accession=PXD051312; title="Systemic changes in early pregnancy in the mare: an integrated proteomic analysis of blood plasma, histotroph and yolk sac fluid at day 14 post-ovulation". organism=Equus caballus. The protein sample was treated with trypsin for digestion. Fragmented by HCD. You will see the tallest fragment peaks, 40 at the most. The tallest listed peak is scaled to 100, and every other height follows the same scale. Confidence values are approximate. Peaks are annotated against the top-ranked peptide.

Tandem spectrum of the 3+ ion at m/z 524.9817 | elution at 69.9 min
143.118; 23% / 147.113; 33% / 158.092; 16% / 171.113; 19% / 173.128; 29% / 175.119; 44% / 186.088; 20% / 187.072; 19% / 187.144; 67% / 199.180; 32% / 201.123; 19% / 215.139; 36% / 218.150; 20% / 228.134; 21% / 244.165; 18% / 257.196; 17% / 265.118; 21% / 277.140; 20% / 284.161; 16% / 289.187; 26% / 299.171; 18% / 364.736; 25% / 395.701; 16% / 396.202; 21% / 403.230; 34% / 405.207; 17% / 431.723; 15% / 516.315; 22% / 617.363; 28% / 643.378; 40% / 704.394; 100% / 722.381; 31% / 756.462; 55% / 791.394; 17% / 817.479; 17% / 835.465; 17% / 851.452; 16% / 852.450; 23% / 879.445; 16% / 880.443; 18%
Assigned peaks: 147.113 -> y1 +K, 218.150 -> y2 +A, 289.187 -> y3 +A, 403.230 -> y4 +N, 516.315 -> y5 +L, 617.363 -> y6 +T, 704.394 -> y7 +S, 817.479 -> y8 +I, 257.196 -> b2 +KK, 643.378 -> b6, 756.462 -> b7 +L, 201.123 -> y2-NH3, 299.171 -> int LNA
Best hit: KKSLGELISTLNAAK
ID confidence: very high
Modified residues: none; Molecular formula: C69H125N19O22; Theoretical neutral mass: 1571.9247 Da; Precursor error: -0.9 ppm; Intensity explained: 40%; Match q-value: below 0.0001; Taxon: Equus caballus; Observed mass: 1571.923 Da